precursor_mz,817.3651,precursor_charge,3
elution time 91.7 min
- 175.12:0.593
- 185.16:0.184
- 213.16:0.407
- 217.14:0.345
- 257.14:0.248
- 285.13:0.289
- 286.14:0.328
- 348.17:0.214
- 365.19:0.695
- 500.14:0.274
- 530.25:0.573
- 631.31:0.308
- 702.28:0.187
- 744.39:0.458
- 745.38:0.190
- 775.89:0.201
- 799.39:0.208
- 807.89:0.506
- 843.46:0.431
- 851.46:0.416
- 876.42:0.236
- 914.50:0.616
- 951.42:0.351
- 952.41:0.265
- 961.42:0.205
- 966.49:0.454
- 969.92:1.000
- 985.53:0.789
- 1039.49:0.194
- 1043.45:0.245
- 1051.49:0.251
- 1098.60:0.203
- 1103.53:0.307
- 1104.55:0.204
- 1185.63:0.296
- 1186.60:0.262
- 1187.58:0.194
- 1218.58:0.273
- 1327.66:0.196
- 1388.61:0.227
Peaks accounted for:
175.12: y1
348.17: b3-NH3
365.19: b3
851.46: y7
966.49: y8
969.92: y16^2+
1043.45: y17^2+
1218.58: y10
Likeliest peptide: INHFPEDTDYDHDSAEYLLR
Confidence: strong
Modified residues: none | Error: -3.6 ppm | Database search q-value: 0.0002 | Protein: Voltage-dependent calcium channel gamma-8 subunit (Cacng8, Q8VHW2) | Observed mass: 2449.073 Da | Residues the ladder does not order: I1-H3, P5-Y10, D11-H12, S14-L19

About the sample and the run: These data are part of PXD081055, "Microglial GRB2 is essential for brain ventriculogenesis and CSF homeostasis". The sample derives from Mus musculus. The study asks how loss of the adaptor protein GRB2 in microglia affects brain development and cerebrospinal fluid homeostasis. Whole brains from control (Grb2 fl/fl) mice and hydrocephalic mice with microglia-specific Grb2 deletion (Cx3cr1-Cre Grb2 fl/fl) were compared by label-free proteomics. The sample: material: whole brain; genotype: microglia-specific Grb2 knockout (Cx3cr1-Cre Grb2 fl/fl); health: hydrocephalus. Protein digestion was performed with trypsin. Note that the data were acquired on Q Exactive Plus with HCD fragmentation.